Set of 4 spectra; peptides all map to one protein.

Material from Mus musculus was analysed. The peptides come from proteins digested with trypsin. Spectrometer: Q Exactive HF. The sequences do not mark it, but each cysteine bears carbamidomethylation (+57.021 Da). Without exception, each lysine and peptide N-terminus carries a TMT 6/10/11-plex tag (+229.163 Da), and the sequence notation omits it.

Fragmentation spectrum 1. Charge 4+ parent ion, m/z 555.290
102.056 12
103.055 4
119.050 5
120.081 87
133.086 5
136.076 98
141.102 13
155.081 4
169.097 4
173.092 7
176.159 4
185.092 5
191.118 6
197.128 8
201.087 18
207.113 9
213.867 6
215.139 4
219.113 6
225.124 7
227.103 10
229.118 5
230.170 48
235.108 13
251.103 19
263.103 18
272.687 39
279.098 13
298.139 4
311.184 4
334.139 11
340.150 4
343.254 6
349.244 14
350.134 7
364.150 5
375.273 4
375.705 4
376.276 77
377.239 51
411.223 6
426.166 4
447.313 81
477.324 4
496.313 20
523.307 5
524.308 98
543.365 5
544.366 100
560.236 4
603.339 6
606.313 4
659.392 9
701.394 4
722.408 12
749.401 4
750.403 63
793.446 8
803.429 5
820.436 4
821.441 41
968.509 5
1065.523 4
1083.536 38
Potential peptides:
  FFPEAFDYAELDPAK [highly likely]
Fragment annotation:
* 102.056 = E immonium
* 120.081 = F immonium
* 136.076 = Y immonium
* 141.102 = int. PA-CO
* 169.097 = int. PA
* 173.092 = int. EA-CO
* 191.118 = int. AF-CO
* 201.087 = int. EA
* 207.113 = int. YA-CO
* 219.113 = int. AF
* 227.103 = int. PE
* 229.118 = int. LD
* 230.170 = tag ion
* 235.108 = int. YA
* 251.103 = int. DY-CO
* 263.103 = int. FD
* 272.687 = y3 2+
* 279.098 = int. DY
* 298.139 = int. PEA
* 334.139 = int. AFD
* 349.244 = a1
* 350.134 = int. DYA
* 364.150 = int. YAE
* 376.276 = y1
* 377.239 = b1
* 426.166 = int. FDY
* 447.313 = y2
* 496.313 = a2
* 524.308 = b2
* 544.366 = y3
* 560.236 = int. PEAFD
* 659.392 = y4
* 722.408 = a4
* 750.403 = b4
* 793.446 = a5
* 803.429 = b5-H2O
* 821.441 = b5
* 968.509 = b6
* 1065.523 = b7-H2O
* 1083.536 = b7

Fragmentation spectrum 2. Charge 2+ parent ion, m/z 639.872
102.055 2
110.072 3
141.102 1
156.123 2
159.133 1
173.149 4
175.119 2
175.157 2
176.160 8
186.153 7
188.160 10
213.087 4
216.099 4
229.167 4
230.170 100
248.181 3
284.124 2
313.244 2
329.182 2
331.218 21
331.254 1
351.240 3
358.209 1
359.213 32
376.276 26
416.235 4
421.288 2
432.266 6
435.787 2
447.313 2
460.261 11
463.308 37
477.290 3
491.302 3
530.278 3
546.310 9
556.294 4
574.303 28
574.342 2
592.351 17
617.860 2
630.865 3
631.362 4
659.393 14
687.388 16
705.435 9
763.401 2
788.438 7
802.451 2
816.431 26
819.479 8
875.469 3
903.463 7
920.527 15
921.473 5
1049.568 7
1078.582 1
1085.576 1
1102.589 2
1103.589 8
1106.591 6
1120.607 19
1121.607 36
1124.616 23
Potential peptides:
  ETNLESK [almost certain]
Fragment annotation:
* 102.055 = E immonium
* 216.099 = int. TN
* 230.170 = tag ion
* 329.182 = int. TNL
* 331.218 = a1
* 359.213 = b1
* 376.276 = y1
* 432.266 = a2
* 460.261 = b2
* 463.308 = y2
* 546.310 = a3
* 556.294 = b3-H2O
* 574.303 = b3
* 574.342 = y3-H2O
* 592.351 = y3
* 630.865 = p-H2O 2+
* 631.362 = p-NH3 2+
* 659.393 = a4
* 687.388 = b4
* 705.435 = y4
* 788.438 = a5
* 802.451 = y5-NH3
* 816.431 = b5
* 819.479 = y5
* 875.469 = a6
* 903.463 = b6
* 920.527 = y6

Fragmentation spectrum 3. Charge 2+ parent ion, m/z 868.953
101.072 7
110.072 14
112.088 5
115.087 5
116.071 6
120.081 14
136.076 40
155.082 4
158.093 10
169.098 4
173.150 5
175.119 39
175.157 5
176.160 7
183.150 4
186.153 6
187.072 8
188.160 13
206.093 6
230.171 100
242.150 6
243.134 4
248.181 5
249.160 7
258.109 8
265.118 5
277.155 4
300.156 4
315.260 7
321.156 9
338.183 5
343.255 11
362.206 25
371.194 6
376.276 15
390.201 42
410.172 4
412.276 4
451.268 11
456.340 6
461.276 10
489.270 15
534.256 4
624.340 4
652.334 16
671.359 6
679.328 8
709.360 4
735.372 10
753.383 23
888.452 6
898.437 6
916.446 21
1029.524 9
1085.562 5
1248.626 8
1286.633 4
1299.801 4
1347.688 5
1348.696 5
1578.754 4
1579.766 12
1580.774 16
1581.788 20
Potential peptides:
  CVYTYIQELYR [almost certain]
Fragment annotation:
* 101.072 = Q immonium
* 112.088 = R-NH3 immonium
* 136.076 = Y immonium
* 158.093 = y1-NH3
* 175.119 = y1
* 230.171 = tag ion
* 242.150 = int. IQ
* 243.134 = int. EL
* 249.160 = int. YI-CO
* 258.109 = int. QE
* 265.118 = int. YT
* 277.155 = int. YI
* 321.156 = y2-NH3
* 338.183 = y2
* 362.206 = a1
* 371.194 = int. IQE
* 390.201 = b1
* 451.268 = y3
* 461.276 = a2
* 489.270 = b2
* 534.256 = int. YIQE
* 624.340 = a3
* 652.334 = b3
* 735.372 = b4-H2O
* 753.383 = b4
* 888.452 = a5
* 898.437 = b5-H2O
* 916.446 = b5
* 1029.524 = b6
* 1085.562 = y8
* 1248.626 = y9
* 1286.633 = b8
* 1347.688 = y10
* 1348.696 = y10 13C

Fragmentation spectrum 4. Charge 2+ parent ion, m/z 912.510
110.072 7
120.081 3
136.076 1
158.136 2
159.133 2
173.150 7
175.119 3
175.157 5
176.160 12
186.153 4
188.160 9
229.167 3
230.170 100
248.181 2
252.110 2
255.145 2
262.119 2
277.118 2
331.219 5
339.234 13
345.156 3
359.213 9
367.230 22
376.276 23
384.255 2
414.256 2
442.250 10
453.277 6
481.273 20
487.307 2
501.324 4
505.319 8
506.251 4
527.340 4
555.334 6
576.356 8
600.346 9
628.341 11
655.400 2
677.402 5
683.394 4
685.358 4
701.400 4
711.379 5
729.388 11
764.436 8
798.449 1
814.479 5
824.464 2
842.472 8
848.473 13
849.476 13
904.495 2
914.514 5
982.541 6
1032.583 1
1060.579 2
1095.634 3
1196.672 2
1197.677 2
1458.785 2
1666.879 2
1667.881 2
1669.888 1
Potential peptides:
  HNFTLAFSTAEK [almost certain]
Fragment annotation:
* 110.072 = H immonium
* 120.081 = F immonium
* 230.170 = tag ion
* 262.119 = int. NF
* 339.234 = a1
* 367.230 = b1
* 376.276 = y1
* 453.277 = a2
* 481.273 = b2
* 487.307 = y2-H2O
* 505.319 = y2
* 576.356 = y3
* 600.346 = a3
* 628.341 = b3
* 677.402 = y4
* 711.379 = b4-H2O
* 729.388 = b4
* 764.436 = y5
* 814.479 = a5
* 824.464 = b5-H2O
* 842.472 = b5
* 982.541 = y7
* 1032.583 = a7
* 1060.579 = b7
* 1095.634 = y8
* 1196.672 = y9
* 1197.677 = y9 13C

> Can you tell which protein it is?
Smoothelin-like protein 1 (Smtnl1, Q99LM3).

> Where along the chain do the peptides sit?
ETNLESK (145-151), FFPEAFDYAELDPAK (385-399), HNFTLAFSTAEK (402-413), CVYTYIQELYR (436-446).

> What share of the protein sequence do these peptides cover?
The coverage comes to 45 of 459 residues, or 10%.